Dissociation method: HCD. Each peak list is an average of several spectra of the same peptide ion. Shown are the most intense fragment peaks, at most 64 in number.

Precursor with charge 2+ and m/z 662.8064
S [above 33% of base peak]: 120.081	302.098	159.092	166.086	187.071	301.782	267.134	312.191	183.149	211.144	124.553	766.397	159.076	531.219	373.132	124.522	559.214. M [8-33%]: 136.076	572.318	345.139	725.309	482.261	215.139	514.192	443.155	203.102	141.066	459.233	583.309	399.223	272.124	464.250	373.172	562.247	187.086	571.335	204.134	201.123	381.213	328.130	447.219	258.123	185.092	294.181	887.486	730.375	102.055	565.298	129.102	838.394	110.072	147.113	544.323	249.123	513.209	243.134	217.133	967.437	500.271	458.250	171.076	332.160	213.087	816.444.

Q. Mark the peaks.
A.
- 166.086: y1 +F
- 267.134: y2 +T
- 766.397: y7
- 187.071: b2 +GE
- 302.098: b3 +D
- 373.132: b4 +A
- 559.214: b5 +W
- 249.123: y2-H2O
- 159.076: a2
- 345.139: a4
- 531.219: a5
- 294.181: internal PIT-H2O
- 312.191: internal PIT
- 399.223: internal PITS
- 500.271: internal PITST
- 102.055: E immonium
- 120.081: F immonium
- 159.092: W immonium

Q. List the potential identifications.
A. GEDAWPITSTTF
Chance of being right: 99%